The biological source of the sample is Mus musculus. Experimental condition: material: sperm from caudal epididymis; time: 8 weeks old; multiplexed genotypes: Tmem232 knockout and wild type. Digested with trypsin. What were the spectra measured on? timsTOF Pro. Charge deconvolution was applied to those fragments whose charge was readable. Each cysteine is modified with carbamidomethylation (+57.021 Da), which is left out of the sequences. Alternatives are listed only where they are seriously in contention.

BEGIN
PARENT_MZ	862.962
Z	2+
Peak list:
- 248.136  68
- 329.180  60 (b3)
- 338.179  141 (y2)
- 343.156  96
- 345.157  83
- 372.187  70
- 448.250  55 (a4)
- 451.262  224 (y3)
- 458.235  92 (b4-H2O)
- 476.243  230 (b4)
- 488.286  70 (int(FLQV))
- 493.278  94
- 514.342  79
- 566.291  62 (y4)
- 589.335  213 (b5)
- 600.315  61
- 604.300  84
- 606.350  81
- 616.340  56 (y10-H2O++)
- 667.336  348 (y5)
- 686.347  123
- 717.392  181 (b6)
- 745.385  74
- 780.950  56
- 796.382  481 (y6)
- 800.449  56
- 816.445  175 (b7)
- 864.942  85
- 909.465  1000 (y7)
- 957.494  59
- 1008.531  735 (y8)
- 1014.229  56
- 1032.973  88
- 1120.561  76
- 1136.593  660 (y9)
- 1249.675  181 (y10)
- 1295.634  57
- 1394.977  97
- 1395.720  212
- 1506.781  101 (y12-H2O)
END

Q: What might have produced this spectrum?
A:
1) ISQFLQVLETDLYR - 0.99

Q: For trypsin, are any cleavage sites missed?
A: None.

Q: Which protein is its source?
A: Conserved oligomeric Golgi complex subunit 8 (Cog8, Q9JJA2), residues 329 to 342.

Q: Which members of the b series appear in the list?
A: b3, b4, b5, b6 and b7.